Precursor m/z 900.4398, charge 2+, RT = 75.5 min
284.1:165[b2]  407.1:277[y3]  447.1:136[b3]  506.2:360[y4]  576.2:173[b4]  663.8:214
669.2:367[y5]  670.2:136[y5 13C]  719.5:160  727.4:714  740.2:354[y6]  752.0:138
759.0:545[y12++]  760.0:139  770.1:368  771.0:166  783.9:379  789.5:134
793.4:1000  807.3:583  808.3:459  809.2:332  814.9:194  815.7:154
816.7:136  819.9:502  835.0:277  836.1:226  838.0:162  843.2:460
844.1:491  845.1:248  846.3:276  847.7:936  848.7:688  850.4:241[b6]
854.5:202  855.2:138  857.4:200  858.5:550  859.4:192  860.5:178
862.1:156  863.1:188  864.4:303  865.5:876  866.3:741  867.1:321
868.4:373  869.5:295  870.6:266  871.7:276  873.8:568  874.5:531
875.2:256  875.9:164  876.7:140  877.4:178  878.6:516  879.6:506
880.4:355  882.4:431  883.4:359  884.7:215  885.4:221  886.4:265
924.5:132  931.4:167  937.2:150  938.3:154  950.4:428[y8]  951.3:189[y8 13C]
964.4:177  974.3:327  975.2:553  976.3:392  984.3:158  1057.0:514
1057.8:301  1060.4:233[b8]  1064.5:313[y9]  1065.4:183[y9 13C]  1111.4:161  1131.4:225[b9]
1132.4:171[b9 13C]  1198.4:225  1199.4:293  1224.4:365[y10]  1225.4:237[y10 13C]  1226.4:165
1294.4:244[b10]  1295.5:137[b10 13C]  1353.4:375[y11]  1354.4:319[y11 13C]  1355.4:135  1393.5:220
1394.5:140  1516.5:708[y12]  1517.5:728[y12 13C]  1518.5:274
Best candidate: (cam)-LLYEC(cam)NPIAYVMEK
Certainty: low
Measured neutral mass: 1798.865 Da

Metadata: Conditions of this sample: material: liver. Protease for the digest: trypsin. Fragmentation was carried out by CID. Expect fragment mass errors of up to 0.5 m/z.